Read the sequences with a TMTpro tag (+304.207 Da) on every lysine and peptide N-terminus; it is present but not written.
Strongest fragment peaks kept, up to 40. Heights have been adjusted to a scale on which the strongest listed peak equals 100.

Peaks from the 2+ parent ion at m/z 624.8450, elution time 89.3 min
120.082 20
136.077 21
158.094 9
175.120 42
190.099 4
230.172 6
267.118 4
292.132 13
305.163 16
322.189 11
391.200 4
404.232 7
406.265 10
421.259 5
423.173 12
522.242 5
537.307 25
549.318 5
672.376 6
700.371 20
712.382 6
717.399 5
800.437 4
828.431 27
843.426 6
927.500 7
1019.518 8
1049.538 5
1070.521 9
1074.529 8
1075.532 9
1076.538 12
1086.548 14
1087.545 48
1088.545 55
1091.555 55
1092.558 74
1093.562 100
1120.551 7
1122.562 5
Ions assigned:
y1+	175.120
y2+	322.189
y3+	421.259
y4+	549.318
y5+	712.382
y6+	843.426
b1+	406.265
b2+	537.307
b3+	700.371
b4+	828.431
b5+	927.500
y1-NH3+	158.094
y2-NH3+	305.163
y3-NH3+	404.232
a3+	672.376
a4+	800.437
internal YQV	391.200
internal MYQ	423.173
internal MYQV	522.242
imm(F)	120.082
imm(Y)	136.077
Peptide call: TMYQVFR 0.99
Elemental formula: C51[13C]7H90N12[15N]2O14S; Calculated mass: 1247.6657 Da; Error: +7.8 ppm; Matched intensity: 38%; Bonds covered: 6 of 6; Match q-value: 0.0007; Organism: Mus musculus; Neutral mass: 1247.675 Da; Order taken from the database: none

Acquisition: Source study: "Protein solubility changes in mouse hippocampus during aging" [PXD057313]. Species: Mus musculus. Recorded for this sample: run type: fraction series; material: hippocampus; fraction: 8. Proteins were subjected to digestion with trypsin. Precursors were fragmented using HCD; instrument: Orbitrap Exploris 480.